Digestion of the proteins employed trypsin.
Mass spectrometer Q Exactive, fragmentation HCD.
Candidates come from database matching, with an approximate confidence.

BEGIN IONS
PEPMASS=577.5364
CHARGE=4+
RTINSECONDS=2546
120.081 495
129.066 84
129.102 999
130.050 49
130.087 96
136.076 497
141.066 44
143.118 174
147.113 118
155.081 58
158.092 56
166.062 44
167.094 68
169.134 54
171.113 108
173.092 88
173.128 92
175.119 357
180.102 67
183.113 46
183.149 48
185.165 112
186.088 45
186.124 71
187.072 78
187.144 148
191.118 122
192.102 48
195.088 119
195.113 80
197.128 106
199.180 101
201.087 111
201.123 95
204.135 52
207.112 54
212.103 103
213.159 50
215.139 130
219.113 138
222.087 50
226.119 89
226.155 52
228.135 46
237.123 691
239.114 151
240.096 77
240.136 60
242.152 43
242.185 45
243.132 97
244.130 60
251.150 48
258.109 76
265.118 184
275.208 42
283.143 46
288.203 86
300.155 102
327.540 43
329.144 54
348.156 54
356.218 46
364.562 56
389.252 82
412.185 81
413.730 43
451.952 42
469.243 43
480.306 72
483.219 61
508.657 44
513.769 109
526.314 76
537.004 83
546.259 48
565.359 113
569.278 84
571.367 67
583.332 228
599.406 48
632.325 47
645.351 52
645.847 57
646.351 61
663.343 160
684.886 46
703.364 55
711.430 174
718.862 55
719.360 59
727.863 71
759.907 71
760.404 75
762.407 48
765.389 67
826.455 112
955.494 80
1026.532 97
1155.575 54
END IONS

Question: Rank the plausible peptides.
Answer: TYFAEQLEGLEAEDKGHTIR [0.99]

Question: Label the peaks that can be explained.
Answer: 120.081: imm F, 136.076: imm Y, 143.118: internal GL-CO, 158.092: y1-NH3, 167.094: internal GH-CO, 171.113: internal GL, 173.092: internal AE-CO, 175.119: y1, 186.124: y3-H2O++, 187.072: internal EG, 187.144: internal TI-CO, 191.118: internal FA-CO, 195.088: internal GH, 195.113: y5+++, 197.128: internal TI-H2O, 201.087: internal AE, 215.139: internal TI, 219.113: internal FA, 237.123: a2, 239.114: internal HT, 240.096: internal EQ-H2O, 242.152: internal QL, 243.132: internal LE, 244.130: internal DK, 258.109: internal EQ, 265.118: b2, 288.203: y2, 300.155: internal LEG, 329.144: internal AEQ, 348.156: internal FAE, 356.218: y6++, 389.252: y3, 412.185: b3, 413.730: y7++, 469.243: y8-H2O++, 483.219: b4, 513.769: y9++, 526.314: y4, 569.278: y10-H2O++, 583.332: y5, 663.343: y12++, 711.430: y6, 718.862: y13-H2O++, 719.360: y13-NH3++, 727.863: y13++, 826.455: y7, 955.494: y8, 1026.532: y9, 1155.575: y10

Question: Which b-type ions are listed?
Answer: b2, b3 and b4.

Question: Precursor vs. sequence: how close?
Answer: Calculated m/z 577.5367 implies an error of -0.6 ppm.

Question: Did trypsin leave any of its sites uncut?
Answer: 1, on the C-terminal side of K15.